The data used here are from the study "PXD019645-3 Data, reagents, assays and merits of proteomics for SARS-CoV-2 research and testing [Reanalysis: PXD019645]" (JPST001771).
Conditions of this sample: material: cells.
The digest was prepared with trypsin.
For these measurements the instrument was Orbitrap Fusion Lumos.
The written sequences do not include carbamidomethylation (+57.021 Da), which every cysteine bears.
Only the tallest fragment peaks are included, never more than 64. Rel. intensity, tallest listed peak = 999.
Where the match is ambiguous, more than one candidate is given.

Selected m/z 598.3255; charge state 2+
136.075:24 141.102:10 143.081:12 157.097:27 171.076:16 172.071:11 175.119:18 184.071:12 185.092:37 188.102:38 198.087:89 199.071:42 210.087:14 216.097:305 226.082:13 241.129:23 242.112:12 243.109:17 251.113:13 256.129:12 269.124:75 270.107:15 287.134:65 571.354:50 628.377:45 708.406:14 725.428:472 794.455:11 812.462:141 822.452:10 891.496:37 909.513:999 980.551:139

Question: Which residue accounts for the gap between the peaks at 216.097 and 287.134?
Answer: The gap comes to 71.037. The residue that fits is alanine (A), residue mass 71.037.

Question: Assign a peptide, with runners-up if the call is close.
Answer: NTAPSPGPSVIR - near certain, 99%

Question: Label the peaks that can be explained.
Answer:
internal PS-CO: 157.097
y1: 175.119
internal PS: 185.092
a2: 188.102
b2-H2O: 198.087
b2-NH3: 199.071
b2: 216.097
internal SPG: 242.112
internal APS: 256.129
b3-H2O: 269.124
b3-NH3: 270.107
b3: 287.134
y5: 571.354
y6: 628.377
y7-NH3: 708.406
y7: 725.428
y8-H2O: 794.455
y8: 812.462
y9-H2O: 891.496
y9: 909.513
y10: 980.551

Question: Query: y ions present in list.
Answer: y1, y5, y6, y7, y8, y9 and y10.

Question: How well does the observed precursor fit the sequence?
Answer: Against the calculated m/z of 598.3251, the error is +0.6 ppm.

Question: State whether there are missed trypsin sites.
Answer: There are none.